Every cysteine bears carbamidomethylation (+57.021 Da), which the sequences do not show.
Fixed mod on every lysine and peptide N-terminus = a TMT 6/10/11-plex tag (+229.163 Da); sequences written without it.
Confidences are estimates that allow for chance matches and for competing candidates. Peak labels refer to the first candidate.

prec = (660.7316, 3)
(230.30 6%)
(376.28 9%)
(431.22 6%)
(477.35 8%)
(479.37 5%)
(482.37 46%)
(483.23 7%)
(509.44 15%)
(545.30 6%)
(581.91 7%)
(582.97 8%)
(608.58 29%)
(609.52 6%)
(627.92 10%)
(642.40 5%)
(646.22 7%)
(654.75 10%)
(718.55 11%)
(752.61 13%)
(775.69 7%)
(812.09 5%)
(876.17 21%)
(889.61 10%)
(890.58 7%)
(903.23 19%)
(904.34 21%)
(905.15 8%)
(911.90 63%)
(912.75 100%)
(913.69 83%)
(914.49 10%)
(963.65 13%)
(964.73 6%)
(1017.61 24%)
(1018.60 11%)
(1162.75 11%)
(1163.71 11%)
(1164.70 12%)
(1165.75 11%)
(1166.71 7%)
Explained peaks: 376.28 is y_1, 477.35 is y_2, 963.65 is y_4, 482.37 is y_4^2, 718.55 is y_6^2, 479.37 is y_6^3, 545.30 is b_3, 1017.61 is b_5, 509.44 is b_5^2, 752.61 is b_7^2, 654.75 is precursor-18^3, 964.73 is y_4 M+1, 1018.60 is b_5 M+1
Proposed sequence: GEEKDKETK
P(correct): 95%
Could also be: none
Chemical formula: C75[13C]16H154N16[15N]4O27 | Theoretical neutral mass: 1979.1710 Da | Share of listed intensity explained: 26% | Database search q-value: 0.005 | Source protein: Microtubule-associated protein 1B (MAP1B, P46821) | Taxon: Homo sapiens | Observed mass: 1979.173 Da | Order taken from the database: G1-E3, K4-D5, K6-E7

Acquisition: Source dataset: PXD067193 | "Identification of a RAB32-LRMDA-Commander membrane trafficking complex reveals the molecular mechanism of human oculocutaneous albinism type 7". This sample is of Homo sapiens origin. Sample conditions: material: GFP-trap pulldown from cultured cells; treatment: GFP-trap pull-down; method: TMT 10plex, high-pH fractionated, SPS-MS3, Proteome Discoverer result file. The proteins underwent trypsin digestion. Note that fragmentation was by CID. Fragment m/z values are accurate only to about 0.5.